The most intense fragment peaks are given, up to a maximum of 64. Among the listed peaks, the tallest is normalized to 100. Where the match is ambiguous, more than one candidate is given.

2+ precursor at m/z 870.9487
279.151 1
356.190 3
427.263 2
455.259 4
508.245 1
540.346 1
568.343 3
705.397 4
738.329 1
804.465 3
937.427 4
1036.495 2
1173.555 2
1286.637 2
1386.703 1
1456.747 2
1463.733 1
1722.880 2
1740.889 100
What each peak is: 356.190 is b5, 427.263 is a6, 455.259 is b6, 508.245 is y4, 540.346 is a7, 568.343 is b7, 705.397 is b8, 738.329 is y6, 804.465 is b9, 937.427 is y9, 1036.495 is y10, 1173.555 is y11, 1286.637 is y12, 1456.747 is y14, 1463.733 is b16, 1740.889 is p
Candidate peptides:
- AGGVAVIHVGAATETEMK	99%
Modified residues: none
Mass error: -2.7 ppm
Bonds covered: 9 of 17
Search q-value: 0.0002
Source protein: Chaperonin GroEL (groEL, B2UKV8)

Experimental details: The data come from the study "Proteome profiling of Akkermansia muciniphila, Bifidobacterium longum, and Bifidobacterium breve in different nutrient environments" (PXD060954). This sample is of Akkermansia muciniphila ATCC BAA-835 origin. Cell pellets lysed in 8 M urea, reduced, FASP alkylation and trypsin digestion, C18 ZipTip desalting; nanoElute C18 (25 cm Aurora) separation on a timsTOF Pro in positive DDA-PASEF mode; spectral counting (NSAF) quantification. Proteolytic enzyme: trypsin. Spectrometer: timsTOF Pro.